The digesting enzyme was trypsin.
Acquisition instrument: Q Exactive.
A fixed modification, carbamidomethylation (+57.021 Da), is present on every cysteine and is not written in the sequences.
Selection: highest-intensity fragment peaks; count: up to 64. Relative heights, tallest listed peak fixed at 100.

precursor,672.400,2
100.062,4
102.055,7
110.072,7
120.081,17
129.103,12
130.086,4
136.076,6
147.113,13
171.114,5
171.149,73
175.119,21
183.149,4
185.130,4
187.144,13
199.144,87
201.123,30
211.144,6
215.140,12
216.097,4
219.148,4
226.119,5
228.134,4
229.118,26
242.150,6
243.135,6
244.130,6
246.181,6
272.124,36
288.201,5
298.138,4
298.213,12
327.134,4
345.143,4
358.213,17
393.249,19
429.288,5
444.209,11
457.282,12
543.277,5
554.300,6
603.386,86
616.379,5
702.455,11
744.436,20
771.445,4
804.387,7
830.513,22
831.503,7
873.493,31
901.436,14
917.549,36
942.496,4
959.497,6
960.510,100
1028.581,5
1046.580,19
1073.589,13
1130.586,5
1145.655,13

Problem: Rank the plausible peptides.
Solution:
#1 VVVESGAVPIFVK: confident

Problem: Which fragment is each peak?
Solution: E immonium (102.055), F immonium (120.081), y1-H2O (129.103), y1-NH3 (130.086), y1 (147.113), int. AV (171.114), a2 (171.149), int. PI-CO (183.149), b2 (199.144), int. VE-CO (201.123), int. PI (211.144), int. SGA (216.097), int. GAV (228.134), int. VE (229.118), y2 (246.181), b3 (298.213), int. ESGA (345.143), int. PIF (358.213), y3 (393.249), int. VPIF (457.282), y5 (603.386), y6 (702.455), y8 (830.513), y9 (917.549), y10-H2O (1028.581), y10 (1046.580), y11 (1145.655)